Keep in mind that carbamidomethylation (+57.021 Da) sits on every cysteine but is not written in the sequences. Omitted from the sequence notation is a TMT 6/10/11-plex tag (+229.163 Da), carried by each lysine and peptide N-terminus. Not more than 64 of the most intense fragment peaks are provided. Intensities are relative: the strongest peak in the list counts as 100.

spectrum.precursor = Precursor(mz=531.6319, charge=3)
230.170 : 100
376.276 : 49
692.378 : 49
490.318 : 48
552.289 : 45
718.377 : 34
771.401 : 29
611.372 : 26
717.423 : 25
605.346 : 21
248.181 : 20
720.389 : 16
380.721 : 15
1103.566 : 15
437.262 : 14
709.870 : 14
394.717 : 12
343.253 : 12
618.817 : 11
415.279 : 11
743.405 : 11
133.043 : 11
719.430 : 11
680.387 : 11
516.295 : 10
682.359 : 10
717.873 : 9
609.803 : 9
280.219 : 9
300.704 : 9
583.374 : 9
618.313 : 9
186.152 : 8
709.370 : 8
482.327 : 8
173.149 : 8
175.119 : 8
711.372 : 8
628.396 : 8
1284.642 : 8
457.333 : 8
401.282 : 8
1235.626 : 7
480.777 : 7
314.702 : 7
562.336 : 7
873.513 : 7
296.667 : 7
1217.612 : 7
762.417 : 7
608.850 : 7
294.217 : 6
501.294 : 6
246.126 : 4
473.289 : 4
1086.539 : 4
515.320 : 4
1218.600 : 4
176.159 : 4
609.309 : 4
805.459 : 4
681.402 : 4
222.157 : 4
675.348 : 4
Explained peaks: 376.276 = y1 +K; 490.318 = y2 +N; 605.346 = y3 +D; 692.378 = y4 +S; 805.459 = y5 +I; 343.253 = b1 +I; 628.396 = b3 +RE; 314.702 = b3^2; 394.717 = b4^2 +C; 1103.566 = b7 +ISD; 552.289 = b7^2; 1217.612 = b8 +N; 609.309 = b8^2; 473.289 = y2-NH3; 675.348 = y4-NH3; 482.327 = b2-NH3; 611.372 = b3-NH3; 771.401 = b4-NH3; 1086.539 = b7-NH3; 133.043 = C(cam) immonium; 230.170 = cleaved tag
Peptide matches:
1. IRECISDNK	confident
Mods: only the fixed ones | Calculated mass: 1591.8758 Da | Precursor error: -1.2 ppm | Matched intensity: 53% | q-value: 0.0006 | Organism: Homo sapiens | Measured neutral mass: 1591.874 Da | Order not shown by the fragments: R2-E3

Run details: Material from Homo sapiens was analysed. The sample: material: lung tissue; clinical group: never-smoker lung adenocarcinoma without EGFR or ALK alteration; extract: tryptic peptides, high-pH reversed-phase fraction, global proteome; fraction: 17. Proteins were digested with trypsin. Fragmentation: HCD; instrument: Q Exactive.